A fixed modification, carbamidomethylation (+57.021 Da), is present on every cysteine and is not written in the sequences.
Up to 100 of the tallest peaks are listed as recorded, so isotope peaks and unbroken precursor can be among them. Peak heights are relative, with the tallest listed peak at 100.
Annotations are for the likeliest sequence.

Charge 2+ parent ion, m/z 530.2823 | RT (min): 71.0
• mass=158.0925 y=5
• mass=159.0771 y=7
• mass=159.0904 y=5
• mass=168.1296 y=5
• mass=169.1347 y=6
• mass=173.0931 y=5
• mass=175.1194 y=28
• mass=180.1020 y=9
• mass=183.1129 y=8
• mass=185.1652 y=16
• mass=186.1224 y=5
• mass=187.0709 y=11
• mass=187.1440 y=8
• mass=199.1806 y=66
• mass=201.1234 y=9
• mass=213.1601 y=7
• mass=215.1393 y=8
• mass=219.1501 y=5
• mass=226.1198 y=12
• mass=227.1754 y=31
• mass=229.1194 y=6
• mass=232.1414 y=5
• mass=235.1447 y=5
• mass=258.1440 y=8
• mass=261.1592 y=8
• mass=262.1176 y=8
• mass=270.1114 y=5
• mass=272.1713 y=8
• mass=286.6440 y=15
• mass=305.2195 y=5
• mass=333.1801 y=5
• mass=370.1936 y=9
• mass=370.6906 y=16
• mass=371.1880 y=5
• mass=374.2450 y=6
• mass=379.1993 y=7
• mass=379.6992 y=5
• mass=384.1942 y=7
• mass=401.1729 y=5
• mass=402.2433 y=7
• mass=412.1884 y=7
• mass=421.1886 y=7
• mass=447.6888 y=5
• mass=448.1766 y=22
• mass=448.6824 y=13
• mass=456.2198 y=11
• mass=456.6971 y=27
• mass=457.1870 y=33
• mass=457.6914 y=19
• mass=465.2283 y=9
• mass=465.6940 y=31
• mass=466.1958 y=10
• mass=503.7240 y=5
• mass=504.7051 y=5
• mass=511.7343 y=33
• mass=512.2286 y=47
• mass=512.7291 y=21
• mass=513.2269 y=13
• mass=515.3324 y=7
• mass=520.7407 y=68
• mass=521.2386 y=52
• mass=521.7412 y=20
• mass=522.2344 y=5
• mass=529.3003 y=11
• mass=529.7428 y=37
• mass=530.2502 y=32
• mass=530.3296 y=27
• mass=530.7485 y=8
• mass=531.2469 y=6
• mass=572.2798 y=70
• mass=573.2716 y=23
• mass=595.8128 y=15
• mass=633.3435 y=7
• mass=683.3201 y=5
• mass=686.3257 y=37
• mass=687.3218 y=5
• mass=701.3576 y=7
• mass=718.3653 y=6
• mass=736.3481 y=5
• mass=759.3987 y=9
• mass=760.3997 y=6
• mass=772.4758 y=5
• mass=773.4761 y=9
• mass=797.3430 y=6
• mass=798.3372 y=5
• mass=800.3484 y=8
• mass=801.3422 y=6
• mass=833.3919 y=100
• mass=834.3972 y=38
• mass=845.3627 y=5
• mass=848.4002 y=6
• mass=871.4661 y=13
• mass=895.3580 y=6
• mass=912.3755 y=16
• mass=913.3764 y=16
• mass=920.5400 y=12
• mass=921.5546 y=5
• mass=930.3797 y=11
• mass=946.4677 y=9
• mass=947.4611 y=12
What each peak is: 175.1194 (y1 +R), 572.2798 (y5), 286.6440 (y5^2), 686.3257 (y6 +N), 833.3919 (y7 +F), 946.4677 (y8 +I), 227.1754 (b2 +LI), 374.2450 (b3 +F), 158.0925 (y1-NH3), 465.2283 (y8-NH3^2), 199.1806 (a2), 834.3972 (y7 isotope)
Possible sequences:
* LIFNPQGDR, very strong
Modifications: none; Chemical formula: C47H74N14O14; Theoretical neutral mass: 1058.5509 Da; Precursor mass error: -0.8 ppm; Intensity explained: 28%; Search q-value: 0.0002; From protein: Ribonucleoside-diphosphate reductase subunit beta (nrdB, O67475); Taxon: Aquifex aeolicus; Measured neutral mass: 1058.550 Da

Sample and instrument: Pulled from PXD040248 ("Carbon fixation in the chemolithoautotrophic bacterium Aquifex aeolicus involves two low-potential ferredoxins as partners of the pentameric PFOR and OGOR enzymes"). This sample is of Aquifex aeolicus origin. Experimental condition: strain: VF5; material: cells; medium: SME mineral medium with thiosulfate under H2/CO2; time: late exponential phase; extract: total protein extract (5% SDS), S-Trap digestion. The sample was digested using trypsin. For these measurements the instrument was Q Exactive and fragmentation was done by HCD.